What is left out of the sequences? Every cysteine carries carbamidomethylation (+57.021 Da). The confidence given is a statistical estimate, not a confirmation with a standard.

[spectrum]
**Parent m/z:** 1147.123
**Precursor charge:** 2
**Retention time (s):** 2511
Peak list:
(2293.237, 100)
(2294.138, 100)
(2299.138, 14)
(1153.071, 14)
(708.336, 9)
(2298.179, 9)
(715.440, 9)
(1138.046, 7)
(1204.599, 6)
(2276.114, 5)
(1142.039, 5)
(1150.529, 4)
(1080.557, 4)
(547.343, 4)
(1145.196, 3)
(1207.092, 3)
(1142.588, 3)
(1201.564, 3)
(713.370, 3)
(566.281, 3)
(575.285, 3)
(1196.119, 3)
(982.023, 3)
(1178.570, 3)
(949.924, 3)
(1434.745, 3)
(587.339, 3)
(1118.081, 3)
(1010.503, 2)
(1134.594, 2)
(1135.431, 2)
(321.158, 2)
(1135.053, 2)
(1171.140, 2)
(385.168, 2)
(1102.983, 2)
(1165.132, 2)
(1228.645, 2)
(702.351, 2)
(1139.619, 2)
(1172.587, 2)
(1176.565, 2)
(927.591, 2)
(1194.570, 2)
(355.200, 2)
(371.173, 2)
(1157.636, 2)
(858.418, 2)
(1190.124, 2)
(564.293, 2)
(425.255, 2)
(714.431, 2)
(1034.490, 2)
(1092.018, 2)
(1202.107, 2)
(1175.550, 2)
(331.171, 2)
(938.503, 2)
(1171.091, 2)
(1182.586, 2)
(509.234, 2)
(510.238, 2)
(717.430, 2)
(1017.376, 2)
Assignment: GSGPLNGAALVDNAEVIPATVTVK, 0.60 / anything else, 0.40
Measured neutral mass: 2292.231 Da
Matched peaks:
precursor	2293.24
b9-NH3	708.34
y7	715.44
y5	547.34
y9	927.59
b6-NH3	509.23

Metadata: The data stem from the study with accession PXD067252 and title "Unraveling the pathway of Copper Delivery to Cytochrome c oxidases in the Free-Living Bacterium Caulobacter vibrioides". Source organism: Caulobacter vibrioides NA1000. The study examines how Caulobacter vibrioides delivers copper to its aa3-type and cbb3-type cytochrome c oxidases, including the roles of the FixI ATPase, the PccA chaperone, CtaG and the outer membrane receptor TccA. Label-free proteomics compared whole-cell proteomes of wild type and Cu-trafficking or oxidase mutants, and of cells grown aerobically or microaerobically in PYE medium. Sample details: strain: NA1000; material: whole cells. The sample was digested using trypsin. Acquisition was done on timsTOF Pro.